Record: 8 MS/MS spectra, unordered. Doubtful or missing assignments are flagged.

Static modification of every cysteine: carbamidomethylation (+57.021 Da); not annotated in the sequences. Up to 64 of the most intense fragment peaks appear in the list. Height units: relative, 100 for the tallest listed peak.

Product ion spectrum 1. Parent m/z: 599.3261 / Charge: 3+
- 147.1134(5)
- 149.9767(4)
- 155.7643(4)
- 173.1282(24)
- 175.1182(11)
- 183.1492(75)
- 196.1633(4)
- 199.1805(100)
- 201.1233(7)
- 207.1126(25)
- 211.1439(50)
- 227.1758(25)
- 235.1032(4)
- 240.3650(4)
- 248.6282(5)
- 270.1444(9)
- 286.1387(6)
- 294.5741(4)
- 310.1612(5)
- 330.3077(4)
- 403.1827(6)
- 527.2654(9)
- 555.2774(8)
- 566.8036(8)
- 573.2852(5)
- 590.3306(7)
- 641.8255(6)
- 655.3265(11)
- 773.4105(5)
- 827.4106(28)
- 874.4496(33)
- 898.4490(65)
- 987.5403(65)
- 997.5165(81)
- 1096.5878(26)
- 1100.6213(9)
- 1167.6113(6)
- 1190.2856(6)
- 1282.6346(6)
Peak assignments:
| m/z | ion |
|---|---|
| 175.1182 | y(1) +R |
| 527.2654 | y(4) +SHQ |
| 655.3265 | y(5) +Q |
| 827.4106 | y(7) +TA |
| 898.4490 | y(8) +A |
| 997.5165 | y(9) +V |
| 1096.5878 | y(10) +V |
| 1167.6113 | y(11) +A |
| 1282.6346 | y(12) +D |
| 641.8255 | y(12)^2 |
| 227.1758 | b(2) +II |
| 199.1805 | a(2) |
| 173.1282 | internal IS-CO |
| 201.1233 | internal IS |
| 286.1387 | internal DAV |
| 403.1827 | internal SSID |
Rank 1: IISSIDAVVATAQSHQR, 99%
Calculated monoisotopic mass: 1794.9588 Da
Matched intensity: 54%
Residues whose order the peaks leave open: S3-I5, T11-A12, S14-Q16

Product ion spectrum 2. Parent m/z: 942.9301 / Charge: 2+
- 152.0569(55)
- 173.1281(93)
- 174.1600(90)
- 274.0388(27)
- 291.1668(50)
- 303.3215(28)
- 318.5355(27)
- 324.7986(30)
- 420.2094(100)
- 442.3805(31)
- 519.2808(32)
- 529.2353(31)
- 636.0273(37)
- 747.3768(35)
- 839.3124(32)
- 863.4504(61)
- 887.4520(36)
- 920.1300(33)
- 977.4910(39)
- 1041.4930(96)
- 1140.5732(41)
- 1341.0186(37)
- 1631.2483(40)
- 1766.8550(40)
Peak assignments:
| m/z | ion |
|---|---|
| 291.1668 | y(3) +GSK |
| 420.2094 | y(4) +E |
| 519.2808 | y(5) +V |
| 747.3768 | y(7) +DI |
| 1041.4930 | y(9) +M[Oxidation]F |
| 1140.5732 | y(10) +V |
| 977.4910 | y(9)-CH4SO |
| 173.1281 | a(2) |
Rank 1: SLGDNEEVM[Oxidation]FDIVEGSK, 90%
Calculated monoisotopic mass: 1883.8459 Da
Matched intensity: 43%
Residues whose order the peaks leave open: S1-E7, M9-F10, D11-I12, G15-K17

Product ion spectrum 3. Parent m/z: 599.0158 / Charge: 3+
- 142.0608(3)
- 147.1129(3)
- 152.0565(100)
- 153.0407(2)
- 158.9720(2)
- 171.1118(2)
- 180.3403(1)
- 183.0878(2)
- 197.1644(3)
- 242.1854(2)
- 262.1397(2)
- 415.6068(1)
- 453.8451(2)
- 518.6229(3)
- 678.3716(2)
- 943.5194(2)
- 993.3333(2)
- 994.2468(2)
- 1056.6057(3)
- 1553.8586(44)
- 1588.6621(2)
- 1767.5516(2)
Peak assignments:
| m/z | ion |
|---|---|
| 147.1129 | y(1) +K |
| 262.1397 | y(2) +D |
| 943.5194 | y(8) |
| 1056.6057 | y(9) +I |
| 1553.8586 | y(14) |
| 518.6229 | y(14)^3 |
| 242.1854 | b(2) +KI |
Rank 1: KIPTEGLIESRPVIDK, 90%
Calculated monoisotopic mass: 1794.0251 Da
Matched intensity: 31%
Residues whose order the peaks leave open: K1-I2, P3-L7, E9-I14

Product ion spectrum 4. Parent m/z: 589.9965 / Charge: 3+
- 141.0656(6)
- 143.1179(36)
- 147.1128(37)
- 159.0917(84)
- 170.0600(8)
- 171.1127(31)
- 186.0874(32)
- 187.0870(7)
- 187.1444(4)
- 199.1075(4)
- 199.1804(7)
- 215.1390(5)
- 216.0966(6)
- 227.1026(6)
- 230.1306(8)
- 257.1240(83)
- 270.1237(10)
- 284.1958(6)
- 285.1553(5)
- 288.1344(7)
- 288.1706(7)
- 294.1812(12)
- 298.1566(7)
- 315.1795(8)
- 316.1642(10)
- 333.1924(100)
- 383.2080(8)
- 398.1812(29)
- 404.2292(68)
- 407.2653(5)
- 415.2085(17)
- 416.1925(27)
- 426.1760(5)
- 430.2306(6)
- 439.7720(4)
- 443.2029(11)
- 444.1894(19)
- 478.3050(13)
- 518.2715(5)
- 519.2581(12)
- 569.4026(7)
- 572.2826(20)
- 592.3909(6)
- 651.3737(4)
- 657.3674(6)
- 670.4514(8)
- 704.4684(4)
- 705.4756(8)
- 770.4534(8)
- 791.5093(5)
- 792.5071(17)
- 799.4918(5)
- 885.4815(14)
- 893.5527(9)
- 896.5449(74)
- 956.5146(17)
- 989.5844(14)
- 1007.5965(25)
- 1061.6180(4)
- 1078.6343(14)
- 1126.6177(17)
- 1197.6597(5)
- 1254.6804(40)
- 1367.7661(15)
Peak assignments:
| m/z | ion |
|---|---|
| 147.1128 | y(1) +K |
| 430.2306 | y(4) +PAD |
| 657.3674 | y(6) +AR |
| 770.4534 | y(7) +L |
| 885.4815 | y(8) +D |
| 956.5146 | y(9) +A |
| 1126.6177 | y(11) +GL |
| 1197.6597 | y(12) +A |
| 1254.6804 | y(13) +G |
| 1367.7661 | y(14) +I |
| 288.1344 | b(2) +WT |
| 285.1553 | y(5)-NH3^2 |
| 270.1237 | b(2)-H2O |
| 383.2080 | b(3)-H2O |
| 186.0874 | internal GAG |
| 284.1958 | internal LIG |
| 159.0917 | imm(W) |
Rank 1: WTLIGAGLADLARPADK, 99%
Calculated monoisotopic mass: 1766.9679 Da
Matched intensity: 28%
Residues whose order the peaks leave open: W1-T2, G7-L8, A12-R13, P14-D16

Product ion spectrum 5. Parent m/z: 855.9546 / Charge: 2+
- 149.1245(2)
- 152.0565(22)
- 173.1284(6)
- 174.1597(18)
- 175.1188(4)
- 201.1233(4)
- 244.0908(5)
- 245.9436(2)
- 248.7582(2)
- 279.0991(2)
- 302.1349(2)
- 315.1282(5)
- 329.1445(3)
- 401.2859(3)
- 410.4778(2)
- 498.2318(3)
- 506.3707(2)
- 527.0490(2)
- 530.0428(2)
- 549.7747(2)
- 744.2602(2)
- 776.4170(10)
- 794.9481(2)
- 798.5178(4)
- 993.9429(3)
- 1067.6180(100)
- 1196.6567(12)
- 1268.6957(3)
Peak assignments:
| m/z | ion |
|---|---|
| 175.1188 | y(1) +R |
| 401.2859 | y(3) +LL |
| 798.5178 | y(7) |
| 1067.6180 | y(10) +PGD |
| 1196.6567 | y(11) +E |
| 201.1233 | b(2) +TV |
| 173.1284 | a(2) |
| 244.0908 | internal DQ |
| 315.1282 | internal DQA |
| 329.1445 | internal QAE |
Rank 1: TVDQAEPGDQLGVLLR, 90%
Calculated monoisotopic mass: 1709.8948 Da
Matched intensity: 63%
Residues whose order the peaks leave open: T1-V2, D3-A5, P7-D9, Q10-V13

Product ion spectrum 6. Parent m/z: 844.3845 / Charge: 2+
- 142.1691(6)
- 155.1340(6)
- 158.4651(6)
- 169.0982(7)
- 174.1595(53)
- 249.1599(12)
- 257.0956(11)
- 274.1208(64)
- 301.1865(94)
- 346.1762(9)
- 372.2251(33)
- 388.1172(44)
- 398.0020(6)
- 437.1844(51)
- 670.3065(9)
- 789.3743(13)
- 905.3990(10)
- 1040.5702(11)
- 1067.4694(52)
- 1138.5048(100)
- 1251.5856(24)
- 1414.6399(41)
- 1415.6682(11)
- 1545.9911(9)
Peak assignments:
| m/z | ion |
|---|---|
| 789.3743 | y(6) |
| 1067.4694 | y(8) +YD |
| 1138.5048 | y(9) +A |
| 1251.5856 | y(10) +I |
| 1414.6399 | y(11) +Y |
| 274.1208 | b(2) +LC |
| 437.1844 | b(3) +Y |
Rank 1: LCYIAYDVEQEER, 90%
Calculated monoisotopic mass: 1686.7559 Da
Matched intensity: 51%
Residues whose order the peaks leave open: L1-C2, Y6-D7, V8-R13

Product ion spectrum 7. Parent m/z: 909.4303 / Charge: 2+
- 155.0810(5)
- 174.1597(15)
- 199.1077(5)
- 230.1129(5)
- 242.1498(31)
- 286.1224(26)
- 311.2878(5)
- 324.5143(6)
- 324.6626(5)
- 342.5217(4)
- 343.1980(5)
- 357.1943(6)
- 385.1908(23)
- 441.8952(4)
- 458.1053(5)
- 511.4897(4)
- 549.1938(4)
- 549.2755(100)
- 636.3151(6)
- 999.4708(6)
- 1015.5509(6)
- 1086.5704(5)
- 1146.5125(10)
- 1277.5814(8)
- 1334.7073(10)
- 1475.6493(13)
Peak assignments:
| m/z | ion |
|---|---|
| 549.2755 | y(4) |
| 999.4708 | y(8) |
| 1146.5125 | y(9) +F |
| 1277.5814 | y(10) +M |
| 1475.6493 | y(12) +PT |
| 242.1498 | b(2) +IQ |
| 343.1980 | b(3) +T |
| 199.1077 | internal TP |
| 230.1129 | internal QT |
Rank 1: IQTPTMFYTADPYNR, 90%
Calculated monoisotopic mass: 1816.8454 Da
Matched intensity: 57%
Residues whose order the peaks leave open: I1-Q2, P4-T5, Y8-D11, P12-R15

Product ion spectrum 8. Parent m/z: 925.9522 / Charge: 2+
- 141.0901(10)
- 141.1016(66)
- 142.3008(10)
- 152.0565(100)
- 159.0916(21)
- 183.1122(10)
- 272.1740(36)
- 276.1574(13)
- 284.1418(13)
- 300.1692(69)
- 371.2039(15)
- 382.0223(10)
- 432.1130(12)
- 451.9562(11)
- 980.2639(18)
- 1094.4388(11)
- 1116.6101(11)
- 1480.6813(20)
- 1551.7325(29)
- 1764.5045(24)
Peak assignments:
| m/z | ion |
|---|---|
| 276.1574 | y(2) +EK |
| 1480.6813 | y(12) |
| 1551.7325 | y(13) +A |
| 300.1692 | b(2) +IW |
| 371.2039 | b(3) +A |
| 272.1740 | a(2) |
| 159.0916 | imm(W) |
Rank 1: IWAFDDATNEWILEK, 60% or something else, 40%

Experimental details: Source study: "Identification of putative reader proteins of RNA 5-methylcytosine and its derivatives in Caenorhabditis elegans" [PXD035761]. Material from Caenorhabditis elegans was analysed. Peptides were generated by digestion with trypsin. These spectra were measured on Q Exactive. Fragments with a clear isotope pattern were recalculated as singly charged ions.